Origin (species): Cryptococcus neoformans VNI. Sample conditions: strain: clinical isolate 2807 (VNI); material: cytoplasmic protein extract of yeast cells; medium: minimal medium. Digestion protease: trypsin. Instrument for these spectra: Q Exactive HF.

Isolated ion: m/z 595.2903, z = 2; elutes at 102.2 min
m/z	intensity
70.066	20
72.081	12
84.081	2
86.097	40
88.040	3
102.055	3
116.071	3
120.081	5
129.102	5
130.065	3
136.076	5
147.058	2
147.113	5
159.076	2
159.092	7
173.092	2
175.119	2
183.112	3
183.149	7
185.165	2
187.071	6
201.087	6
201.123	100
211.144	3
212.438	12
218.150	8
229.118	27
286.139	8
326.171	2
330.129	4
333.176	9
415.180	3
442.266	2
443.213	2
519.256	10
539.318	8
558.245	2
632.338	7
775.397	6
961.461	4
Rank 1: DLGEE(+14.02)LWDAK, probability 90%
Formula: C53H80N12O19; Calculated mass: 1188.5663 Da; Backbone bonds with an ion: 8 of 9; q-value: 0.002; Organism: Cryptococcus neoformans; Observed mass: 1188.566 Da; Order not fixed by the main ion series: D1-L2
Ion assignments:
70.066	20	n/a
72.081	12	n/a
84.081	2	Imm-K-17
86.097	40	Imm-L/I
88.040	3	a1
102.055	3	Imm-E
116.071	3	n/a
120.081	5	n/a
129.102	5	y1-18
130.065	3	n/a
136.076	5	n/a
147.058	2	n/a
147.113	5	y1
159.076	2	internal GE-28
159.092	7	Imm-W
173.092	2	n/a
175.119	2	n/a
183.112	3	n/a
183.149	7	n/a
185.165	2	n/a
187.071	6	internal GE
201.087	6	n/a
201.123	100	a2
211.144	3	n/a
212.438	12	n/a
218.150	8	y2
229.118	27	b2
286.139	8	b3
326.171	2	n/a
330.129	4	internal GEE(+14.02)
333.176	9	y3
415.180	3	b4
442.266	2	n/a
443.213	2	internal LGEE(+14.02)
519.256	10	y4
539.318	8	n/a
558.245	2	b5
632.338	7	y5
775.397	6	y6
961.461	4	y8